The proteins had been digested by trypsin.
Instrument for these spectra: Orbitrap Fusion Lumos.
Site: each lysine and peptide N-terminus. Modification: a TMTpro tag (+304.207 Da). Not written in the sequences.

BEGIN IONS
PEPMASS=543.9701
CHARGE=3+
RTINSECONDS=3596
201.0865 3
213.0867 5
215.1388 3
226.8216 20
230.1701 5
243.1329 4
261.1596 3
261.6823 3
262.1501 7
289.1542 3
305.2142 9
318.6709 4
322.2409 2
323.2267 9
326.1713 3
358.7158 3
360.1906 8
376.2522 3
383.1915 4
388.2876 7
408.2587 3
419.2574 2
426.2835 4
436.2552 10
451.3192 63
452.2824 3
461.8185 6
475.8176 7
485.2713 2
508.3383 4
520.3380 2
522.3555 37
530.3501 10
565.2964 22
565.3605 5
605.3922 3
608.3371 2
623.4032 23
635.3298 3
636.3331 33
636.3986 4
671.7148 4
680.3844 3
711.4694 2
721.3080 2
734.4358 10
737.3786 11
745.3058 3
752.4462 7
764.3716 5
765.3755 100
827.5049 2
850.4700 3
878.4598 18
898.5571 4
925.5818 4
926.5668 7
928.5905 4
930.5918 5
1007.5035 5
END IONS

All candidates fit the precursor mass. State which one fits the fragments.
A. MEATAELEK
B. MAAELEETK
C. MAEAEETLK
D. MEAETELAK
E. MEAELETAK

E - MEAELETAK. b and y ions that find a matching peak: 5 for A, 2 for B, 3 for C, 7 for D and 11 for E.

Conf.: 0.99
Peaks accounted for: y1 at 451.32, y2 at 522.36, y2^2 at 261.68, y3 at 623.40, y4 at 752.45, b1 at 436.26, b2 at 565.30, b3 at 636.33, b4 at 765.38, b5 at 878.46, b6 at 1007.50, y3-18 at 605.39, y4-18 at 734.44, a1 at 408.26, a3 at 608.34, a4 at 737.38, a5 at 850.47, internal-EA at 201.09, internal-EL-28 at 215.14, internal-EL at 243.13, cleaved tag at 305.21